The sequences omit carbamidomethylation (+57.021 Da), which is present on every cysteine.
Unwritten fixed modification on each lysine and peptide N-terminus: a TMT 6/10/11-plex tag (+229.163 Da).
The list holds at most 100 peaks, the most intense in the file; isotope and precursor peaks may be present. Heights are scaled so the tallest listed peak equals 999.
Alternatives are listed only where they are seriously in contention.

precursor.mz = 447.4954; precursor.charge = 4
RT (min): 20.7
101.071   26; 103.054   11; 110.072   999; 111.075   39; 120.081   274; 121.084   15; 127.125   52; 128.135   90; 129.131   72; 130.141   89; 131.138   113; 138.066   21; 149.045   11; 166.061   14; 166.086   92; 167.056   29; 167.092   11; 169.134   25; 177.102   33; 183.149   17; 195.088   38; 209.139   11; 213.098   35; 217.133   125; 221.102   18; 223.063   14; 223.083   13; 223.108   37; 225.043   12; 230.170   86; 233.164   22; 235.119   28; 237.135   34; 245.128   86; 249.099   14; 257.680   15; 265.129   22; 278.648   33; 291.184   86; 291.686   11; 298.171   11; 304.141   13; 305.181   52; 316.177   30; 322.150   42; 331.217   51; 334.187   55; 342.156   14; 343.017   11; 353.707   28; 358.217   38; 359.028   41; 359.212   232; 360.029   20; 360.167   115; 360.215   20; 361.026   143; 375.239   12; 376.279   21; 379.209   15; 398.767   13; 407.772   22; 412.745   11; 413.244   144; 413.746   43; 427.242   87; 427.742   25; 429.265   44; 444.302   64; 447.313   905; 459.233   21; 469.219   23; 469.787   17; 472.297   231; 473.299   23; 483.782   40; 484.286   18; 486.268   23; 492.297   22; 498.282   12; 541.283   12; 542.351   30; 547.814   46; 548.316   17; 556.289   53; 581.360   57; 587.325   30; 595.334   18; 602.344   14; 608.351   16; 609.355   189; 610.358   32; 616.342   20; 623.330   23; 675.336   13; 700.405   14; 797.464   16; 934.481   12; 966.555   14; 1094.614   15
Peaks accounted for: 101.071 [imm(Q)]; 110.072 [imm(H)]; 111.075 [imm(H) M+1]; 120.081 [imm(F)]; 121.084 [imm(F) M+1]; 127.125 [tag reporter]; 128.135 [tag reporter]; 129.131 [tag reporter]; 130.141 [tag reporter]; 131.138 [tag reporter]; 166.086 [y1]; 167.092 [internal-HG-CO]; 195.088 [internal-HG]; 209.139 [internal-VH-CO]; 217.133 [internal-PF-CO]; 223.108 [y2]; 230.170 [whole tag]; 235.119 [internal-HP]; 237.135 [internal-VH]; 245.128 [internal-PF]; 278.648 [y5++]; 305.181 [b3++]; 331.217 [a1]; 334.187 [internal-HPV]; 342.156 [y3-H2O]; 353.707 [b4++]; 359.212 [b1]; 360.167 [y3]; 360.215 [b1 M+1]; 379.209 [internal-LQH]; 427.242 [b5++]; 427.742 [b5++ M+1]; 444.302 [a2]; 459.233 [y4]; 472.297 [b2]; 473.299 [b2 M+1]; 483.782 [b6++]; 484.286 [b6++ M+1]; 486.268 [internal-PFLQ]; 541.283 [y9++]; 547.814 [b7++]; 548.316 [b7++ M+1]; 556.289 [y5]; 581.360 [a3]; 609.355 [b3]; 610.358 [b3 M+1]; 616.342 [b8++]; 623.330 [internal-PFLQH]; 934.481 [y8]; 966.555 [b6]; 1094.614 [b7]
Possible sequences: {"ELHPFLQHPVHGF": "high, 99%"}
PTMs: only the fixed ones
Elemental formula: C83[13C]4H124N21[15N]O19
Calculated mass: 1785.9518 Da
Explained intensity: 64%
Bonds covered: 12 of 12
Neutral mass: 1785.952 Da
Cleavage: one end was not made by the enzyme
Residues the ladder does not order: none

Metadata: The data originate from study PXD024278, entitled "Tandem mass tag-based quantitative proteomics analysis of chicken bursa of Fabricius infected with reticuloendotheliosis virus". The sample derives from Gallus gallus. Recorded for this sample: strain: specific-pathogen-free chicken; material: bursa of Fabricius; fraction: 5. Digestion protease: trypsin. Measured on Q Exactive Plus (HCD).